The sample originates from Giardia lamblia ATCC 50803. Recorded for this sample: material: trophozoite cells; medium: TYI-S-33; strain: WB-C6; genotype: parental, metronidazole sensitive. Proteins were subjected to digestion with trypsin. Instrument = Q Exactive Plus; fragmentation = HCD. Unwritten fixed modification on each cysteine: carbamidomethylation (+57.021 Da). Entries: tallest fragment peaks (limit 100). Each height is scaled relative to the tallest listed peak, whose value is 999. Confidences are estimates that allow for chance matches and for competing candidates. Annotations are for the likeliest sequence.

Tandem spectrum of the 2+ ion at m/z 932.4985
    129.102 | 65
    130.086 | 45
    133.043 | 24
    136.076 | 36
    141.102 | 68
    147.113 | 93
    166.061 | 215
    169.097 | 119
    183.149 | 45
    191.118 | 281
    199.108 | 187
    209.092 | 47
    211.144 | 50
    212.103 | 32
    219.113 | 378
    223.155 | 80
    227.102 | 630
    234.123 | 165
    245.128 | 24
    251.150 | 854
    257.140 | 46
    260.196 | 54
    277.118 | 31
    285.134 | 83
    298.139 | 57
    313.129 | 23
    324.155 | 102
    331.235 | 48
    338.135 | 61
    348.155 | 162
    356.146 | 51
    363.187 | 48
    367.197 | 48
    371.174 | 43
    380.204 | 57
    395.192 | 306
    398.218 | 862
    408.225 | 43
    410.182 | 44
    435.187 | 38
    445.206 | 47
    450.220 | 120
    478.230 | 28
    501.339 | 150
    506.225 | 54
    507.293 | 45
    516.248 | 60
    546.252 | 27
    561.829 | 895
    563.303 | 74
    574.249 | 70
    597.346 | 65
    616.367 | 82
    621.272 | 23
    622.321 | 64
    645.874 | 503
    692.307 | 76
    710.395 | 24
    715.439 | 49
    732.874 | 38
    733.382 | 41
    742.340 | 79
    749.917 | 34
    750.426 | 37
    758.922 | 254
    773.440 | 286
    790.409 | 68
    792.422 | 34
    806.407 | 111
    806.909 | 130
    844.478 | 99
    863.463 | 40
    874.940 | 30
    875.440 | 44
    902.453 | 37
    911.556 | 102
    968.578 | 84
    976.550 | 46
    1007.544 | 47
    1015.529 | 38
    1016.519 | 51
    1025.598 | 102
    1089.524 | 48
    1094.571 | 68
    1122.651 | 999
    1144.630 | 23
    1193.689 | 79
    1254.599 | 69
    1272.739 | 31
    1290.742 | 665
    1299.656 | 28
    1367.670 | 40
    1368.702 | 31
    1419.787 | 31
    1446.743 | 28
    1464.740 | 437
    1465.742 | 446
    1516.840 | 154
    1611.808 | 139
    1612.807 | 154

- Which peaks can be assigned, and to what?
    147.113 y1
  260.196 y2
  331.235 y3
  501.339 y5
  616.367 y6
  715.439 y7
  911.556 y9
  968.578 y10
  1025.598 y11
  1122.651 y12
  561.829 y12^2
  1193.689 y13
  597.346 y13^2
  1290.742 y14
  645.874 y14^2
  1419.787 y15
  710.395 y15^2
  1516.840 y16
  758.922 y16^2
  219.113 b2
  348.155 b3
  445.206 b4
  574.249 b5
  742.340 b7
  129.102 y1-H2O
  130.086 y1-NH3
  1272.739 y14-H2O
  749.917 y16-H2O^2
  191.118 a2
  546.252 a5
  141.102 internal-PA-CO
  169.097 internal-PA
  199.108 internal-EP-CO
  209.092 internal-EP-H2O
  212.103 internal-PGG
  227.102 internal-EP
  277.118 internal-FE
  298.139 internal-EPA
  324.155 internal-PEP
  338.135 internal-EPE-H2O
  356.146 internal-EPE
  395.192 internal-PEPA
  408.225 internal-PGGPV
  507.293 internal-PGGPVV
  750.426 y16-H2O^2 13C

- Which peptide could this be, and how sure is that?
  AFEPEPAPGGPVVDGLALK
Confidence: 99%
Further peaks fit a co-eluting peptide: IHFPLCSYAPIISSEK (2+, m/z 931.48): b2 251.150, y3 363.187, b3 398.218, y4 450.220, y5 563.303, y7 773.440, y8 844.478, y9 1007.544, b9 1089.524, y10 1094.571, y11 1254.599, b11 1299.656, y13 1464.740, y14 1611.808